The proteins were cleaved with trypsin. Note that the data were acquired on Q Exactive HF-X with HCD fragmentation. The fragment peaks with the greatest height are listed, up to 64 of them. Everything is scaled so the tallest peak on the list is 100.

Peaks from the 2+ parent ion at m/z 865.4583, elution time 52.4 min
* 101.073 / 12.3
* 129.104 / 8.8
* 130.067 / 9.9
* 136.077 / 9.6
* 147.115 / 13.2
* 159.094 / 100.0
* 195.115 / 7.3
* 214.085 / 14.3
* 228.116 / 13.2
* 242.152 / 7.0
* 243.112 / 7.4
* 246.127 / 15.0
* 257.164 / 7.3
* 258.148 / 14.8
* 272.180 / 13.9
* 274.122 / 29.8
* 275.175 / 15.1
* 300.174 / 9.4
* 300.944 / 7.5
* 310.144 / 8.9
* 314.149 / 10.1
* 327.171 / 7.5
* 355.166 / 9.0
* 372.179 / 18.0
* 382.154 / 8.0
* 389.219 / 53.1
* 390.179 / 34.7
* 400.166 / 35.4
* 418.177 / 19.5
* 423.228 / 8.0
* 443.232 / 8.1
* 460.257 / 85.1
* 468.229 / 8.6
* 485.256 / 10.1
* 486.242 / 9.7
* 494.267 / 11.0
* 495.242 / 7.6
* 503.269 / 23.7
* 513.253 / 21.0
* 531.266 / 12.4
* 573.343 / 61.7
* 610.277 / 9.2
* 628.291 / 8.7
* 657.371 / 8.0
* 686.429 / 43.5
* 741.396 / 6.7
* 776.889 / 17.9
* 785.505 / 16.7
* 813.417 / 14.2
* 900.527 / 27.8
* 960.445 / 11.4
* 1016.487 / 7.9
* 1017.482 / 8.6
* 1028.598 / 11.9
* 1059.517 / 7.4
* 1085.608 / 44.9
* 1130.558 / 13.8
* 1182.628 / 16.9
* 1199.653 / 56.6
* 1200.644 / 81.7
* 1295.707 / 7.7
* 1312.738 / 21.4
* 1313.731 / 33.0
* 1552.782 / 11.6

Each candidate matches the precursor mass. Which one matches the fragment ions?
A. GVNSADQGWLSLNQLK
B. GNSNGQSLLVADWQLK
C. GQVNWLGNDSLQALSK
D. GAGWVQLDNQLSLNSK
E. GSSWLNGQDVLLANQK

GSSWLNGQDVLLANQK, choice E. Count the b and y ions that match: 1 for A, 1 for B, 1 for C, 1 for D and 12 for E.

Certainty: 99%
Ion assignments: 101.073 is Imm-Q, 129.104 is y_1-H2O, 147.115 is y_1, 159.094 is Imm-W, 214.085 is b_3-H2O, 243.112 is int NQ, 246.127 is int SW-CO, 257.164 is y_2-H2O, 258.148 is y_2-NH3, 272.180 is int WL-CO, 274.122 is int SW, 275.175 is y_2, 300.174 is int WL, 314.149 is int ANQ, 389.219 is y_3, 390.179 is a_4, 400.166 is b_4-H2O, 418.177 is b_4, 443.232 is y_4-NH3, 460.257 is y_4, 503.269 is a_5, 513.253 is b_5-H2O, 531.266 is b_5, 573.343 is y_5, 686.429 is y_6, 741.396 is y_13-NH3++, 785.505 is y_7, 900.527 is y_8, 1085.608 is y_10, 1182.628 is y_11-NH3, 1199.653 is y_11, 1295.707 is y_12-NH3, 1312.738 is y_12, 1313.731 is y_12 iso1